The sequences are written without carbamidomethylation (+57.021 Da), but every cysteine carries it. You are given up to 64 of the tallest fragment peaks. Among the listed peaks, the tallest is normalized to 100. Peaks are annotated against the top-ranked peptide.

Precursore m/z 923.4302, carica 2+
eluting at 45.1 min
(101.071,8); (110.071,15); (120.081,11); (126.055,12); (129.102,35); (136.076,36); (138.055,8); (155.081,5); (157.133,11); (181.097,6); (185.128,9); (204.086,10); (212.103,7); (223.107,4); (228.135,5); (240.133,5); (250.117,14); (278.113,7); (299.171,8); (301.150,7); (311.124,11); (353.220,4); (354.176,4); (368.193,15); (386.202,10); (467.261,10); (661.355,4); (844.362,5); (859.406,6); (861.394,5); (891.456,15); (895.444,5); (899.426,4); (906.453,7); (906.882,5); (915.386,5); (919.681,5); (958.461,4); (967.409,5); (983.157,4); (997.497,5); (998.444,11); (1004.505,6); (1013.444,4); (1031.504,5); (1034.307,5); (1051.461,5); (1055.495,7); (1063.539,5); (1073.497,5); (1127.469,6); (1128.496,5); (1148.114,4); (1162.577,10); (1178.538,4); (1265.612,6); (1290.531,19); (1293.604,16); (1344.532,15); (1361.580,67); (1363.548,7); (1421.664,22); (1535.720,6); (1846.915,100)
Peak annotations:
y2: 311.124
y8: 998.444
y9: 1127.469
y10: 1290.531
y11: 1361.580
b2: 185.128
b3: 299.171
b4: 386.202
b9: 1004.505
b11: 1162.577
b12: 1293.604
b13: 1421.664
b14: 1535.720
y11-NH3: 1344.532
b4-H2O: 368.193
b5-H2O: 467.261
a2: 157.133
internal LN: 228.135
internal NY-CO: 250.117
internal NY: 278.113
internal NSV: 301.150
imm. Q: 101.071
imm. Y: 136.076
Candidates, best first:
  ALNSVAYERSAMQNYE, very high, 99%
Mods: none; Formula: C78H120N22O28S; Precursor error: +5.2 ppm; Backbone bonds with an ion: 12 of 15; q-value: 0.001; Protein: Protachykinin-1 (Tac1, P41539); Taxon: Mus musculus; Neutral mass: 1844.846 Da; Residues the ladder does not order: A1-L2, S10-A11, Y15-E16

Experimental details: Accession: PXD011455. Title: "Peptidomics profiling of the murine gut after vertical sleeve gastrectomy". Organism: Mus musculus. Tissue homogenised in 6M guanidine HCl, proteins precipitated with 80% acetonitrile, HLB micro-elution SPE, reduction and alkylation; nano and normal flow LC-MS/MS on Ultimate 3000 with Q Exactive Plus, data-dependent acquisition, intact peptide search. Sample details: extract: 80% acetonitrile supernatant, HLB solid phase extraction, reduced and alkylated peptides. No protease was added before measurement.